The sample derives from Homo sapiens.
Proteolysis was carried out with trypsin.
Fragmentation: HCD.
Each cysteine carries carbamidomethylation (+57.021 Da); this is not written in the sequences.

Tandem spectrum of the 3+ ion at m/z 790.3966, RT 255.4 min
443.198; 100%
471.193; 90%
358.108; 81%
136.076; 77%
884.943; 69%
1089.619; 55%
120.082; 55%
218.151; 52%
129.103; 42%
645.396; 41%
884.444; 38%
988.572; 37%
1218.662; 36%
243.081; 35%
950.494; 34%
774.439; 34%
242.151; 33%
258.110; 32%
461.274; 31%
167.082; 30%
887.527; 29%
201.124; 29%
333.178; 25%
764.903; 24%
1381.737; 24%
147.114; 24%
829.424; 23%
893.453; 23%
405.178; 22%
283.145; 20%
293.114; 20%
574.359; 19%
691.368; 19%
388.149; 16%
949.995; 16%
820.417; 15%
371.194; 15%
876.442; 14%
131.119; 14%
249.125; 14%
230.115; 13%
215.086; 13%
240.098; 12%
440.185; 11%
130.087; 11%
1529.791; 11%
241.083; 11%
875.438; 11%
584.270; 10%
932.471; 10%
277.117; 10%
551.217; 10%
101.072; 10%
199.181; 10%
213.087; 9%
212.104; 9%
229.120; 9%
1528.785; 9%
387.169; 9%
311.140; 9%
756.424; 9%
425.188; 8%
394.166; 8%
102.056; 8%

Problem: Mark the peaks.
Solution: y(1) at 147.114, y(2) at 218.151, y(3) at 333.178, y(4) at 461.274, y(5) at 574.359, y(6) at 645.396, y(7) at 774.439, y(8) at 887.527, y(9) at 988.572, y(10) at 1089.619, y(11) at 1218.662, y(12) at 1381.737, y(12)++ at 691.368, y(13) at 1528.785, y(13)++ at 764.903, y(14)++ at 829.424, y(15)++ at 893.453, y(16)++ at 949.995, b(2) at 243.081, b(3) at 358.108, b(4) at 471.193, y(1)-H2O at 129.103, y(1)-NH3 at 130.087, y(2)-NH3 at 201.124, y(7)-H2O at 756.424, y(14)-H2O++ at 820.417, y(15)-H2O++ at 884.444, y(15)-NH3++ at 884.943, a(2) at 215.086, a(4) at 443.198, DL internal at 229.120, QE-CO internal at 230.115, QE-H2O internal at 240.098, LQ internal at 242.151, EF-CO internal at 249.125, QE internal at 258.110, EF internal at 277.117, FY-CO internal at 283.145, YE internal at 293.114, FY internal at 311.140, LQE internal at 371.194, QEF-H2O internal at 387.169, QEF internal at 405.178, EFY internal at 440.185, immonium Q at 101.072, immonium E at 102.056, immonium F at 120.082, immonium Y at 136.076, y(16)++ iso1 at 950.494, y(13) iso1 at 1529.791

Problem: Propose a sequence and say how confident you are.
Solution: (pyro)-QMDLLQEFYETTLEALKDAK - firm, 99%